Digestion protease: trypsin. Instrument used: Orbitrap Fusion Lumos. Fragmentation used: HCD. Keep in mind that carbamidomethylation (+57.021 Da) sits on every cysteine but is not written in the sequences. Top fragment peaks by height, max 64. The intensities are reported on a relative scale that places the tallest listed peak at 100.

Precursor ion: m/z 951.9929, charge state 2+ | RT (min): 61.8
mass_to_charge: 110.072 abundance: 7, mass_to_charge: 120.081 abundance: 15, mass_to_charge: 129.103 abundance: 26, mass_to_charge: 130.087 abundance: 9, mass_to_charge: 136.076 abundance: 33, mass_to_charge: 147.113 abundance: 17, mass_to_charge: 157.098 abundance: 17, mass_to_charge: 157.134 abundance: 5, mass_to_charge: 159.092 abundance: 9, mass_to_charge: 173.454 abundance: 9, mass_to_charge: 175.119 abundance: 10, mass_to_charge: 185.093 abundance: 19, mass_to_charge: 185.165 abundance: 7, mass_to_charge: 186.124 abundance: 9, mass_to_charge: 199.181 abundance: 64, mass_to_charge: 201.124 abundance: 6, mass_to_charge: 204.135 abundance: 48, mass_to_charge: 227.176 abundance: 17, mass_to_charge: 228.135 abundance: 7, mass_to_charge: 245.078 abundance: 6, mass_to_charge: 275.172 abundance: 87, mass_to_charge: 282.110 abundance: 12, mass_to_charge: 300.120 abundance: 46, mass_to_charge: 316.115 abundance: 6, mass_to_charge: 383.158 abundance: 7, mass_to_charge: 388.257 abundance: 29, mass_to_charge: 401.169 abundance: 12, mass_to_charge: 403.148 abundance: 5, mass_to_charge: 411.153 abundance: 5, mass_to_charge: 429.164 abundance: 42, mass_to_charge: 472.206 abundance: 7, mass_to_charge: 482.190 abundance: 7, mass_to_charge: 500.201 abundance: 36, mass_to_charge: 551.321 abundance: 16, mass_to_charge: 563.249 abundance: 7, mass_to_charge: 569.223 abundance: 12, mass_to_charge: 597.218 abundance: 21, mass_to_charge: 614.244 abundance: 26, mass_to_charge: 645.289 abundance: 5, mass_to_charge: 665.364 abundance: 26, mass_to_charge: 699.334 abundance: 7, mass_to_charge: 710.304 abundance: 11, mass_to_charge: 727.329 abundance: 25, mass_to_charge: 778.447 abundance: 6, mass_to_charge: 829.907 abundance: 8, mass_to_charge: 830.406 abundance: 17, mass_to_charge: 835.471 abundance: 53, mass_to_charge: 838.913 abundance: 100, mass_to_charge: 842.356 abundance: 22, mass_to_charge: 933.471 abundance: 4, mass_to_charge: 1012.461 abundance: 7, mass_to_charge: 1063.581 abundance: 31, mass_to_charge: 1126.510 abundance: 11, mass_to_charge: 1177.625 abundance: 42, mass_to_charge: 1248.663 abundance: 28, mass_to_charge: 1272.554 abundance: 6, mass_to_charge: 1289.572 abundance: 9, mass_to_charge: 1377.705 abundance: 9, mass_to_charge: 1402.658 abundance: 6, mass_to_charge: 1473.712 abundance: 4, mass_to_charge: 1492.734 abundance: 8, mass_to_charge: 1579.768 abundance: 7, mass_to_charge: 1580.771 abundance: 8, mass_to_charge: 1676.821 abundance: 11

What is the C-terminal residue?
K, lysine.

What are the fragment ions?
147.113	y(1) +K
204.135	y(2) +G
275.172	y(3) +A
388.257	y(4) +I
551.321	y(5) +Y
665.364	y(6) +N
778.447	y(7) +L
835.471	y(8) +G
1063.581	y(10) +LD
1177.625	y(11) +N
1248.663	y(12) +A
1377.705	y(13) +E
1492.734	y(14) +D
1579.768	y(15) +S
1676.821	y(16) +P
838.913	y(16)^2
227.176	b(2) +LI
129.103	y(1)-H2O
130.087	y(1)-NH3
186.124	y(2)-H2O
933.471	y(9)-NH3
829.907	y(16)-H2O^2
830.406	y(16)-NH3^2
199.181	a(2)
157.098	internal-PS-CO
185.093	internal-PS
228.135	internal-NL
245.078	internal-DE
282.110	internal-PSD-H2O
300.120	internal-PSD
316.115	internal-DEA
403.148	internal-SDEA
429.164	internal-PSDE
500.201	internal-PSDEA
614.244	internal-PSDEAN
136.076	imm(Y)
1580.771	y(15) M+1

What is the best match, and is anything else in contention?
LIPSDEANLDGLNYIAGK
Match probability: 99%
Also possible: none close

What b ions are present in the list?
b2.